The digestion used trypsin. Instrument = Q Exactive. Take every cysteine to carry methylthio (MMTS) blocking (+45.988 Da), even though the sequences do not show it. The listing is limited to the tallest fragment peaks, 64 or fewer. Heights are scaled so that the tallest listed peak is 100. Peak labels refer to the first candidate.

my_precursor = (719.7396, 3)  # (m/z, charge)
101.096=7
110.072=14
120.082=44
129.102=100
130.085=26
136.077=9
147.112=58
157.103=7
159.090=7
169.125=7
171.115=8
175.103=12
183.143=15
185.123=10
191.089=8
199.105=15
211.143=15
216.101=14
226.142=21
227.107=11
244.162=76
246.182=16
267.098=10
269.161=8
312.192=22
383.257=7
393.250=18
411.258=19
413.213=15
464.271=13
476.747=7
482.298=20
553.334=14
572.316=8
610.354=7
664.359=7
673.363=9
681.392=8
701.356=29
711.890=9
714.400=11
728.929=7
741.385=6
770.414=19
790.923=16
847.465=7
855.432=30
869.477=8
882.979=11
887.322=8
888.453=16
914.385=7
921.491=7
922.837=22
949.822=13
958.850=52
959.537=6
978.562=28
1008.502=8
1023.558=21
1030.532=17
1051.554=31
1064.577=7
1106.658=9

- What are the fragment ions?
  147.112: y_1 +K | 246.182: y_2 +V | 393.250: y_3 +F | 978.562: y_10 | 1106.658: y_11 +K | 728.929: y_15 2+ | 572.316: b_6 | 701.356: b_7 +E | 855.432: b_9 +PG | 476.747: b_10 2+ +P | 1051.554: b_11 +V | 741.385: b_16 2+ | 790.923: b_17 2+ +V | 847.465: b_18 2+ +I | 882.979: b_19 2+ +A | 129.102: y_1-H2O | 130.085: y_1-NH3 | 673.363: a_7 | 1023.558: a_11 | 120.082: immonium F

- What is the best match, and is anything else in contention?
  GGTVTREPGPVKGGSTVIAFVK 0.99

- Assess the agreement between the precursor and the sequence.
  Computed m/z 719.7391, giving +0.7 ppm error.

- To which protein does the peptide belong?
  Lactoylglutathione lyase (KY290_014724, A0ABQ7VS58), residues 184 to 205; number of other genes with the same peptide: 1.

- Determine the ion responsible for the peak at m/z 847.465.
  Ion: b_18 2+. m/z: 847.465. Corresponds to the first 18 residues (GGTVTREPGPVKGGSTVI), charge 2+.

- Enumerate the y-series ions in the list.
  y1, y2, y3, y10, y11 and y15.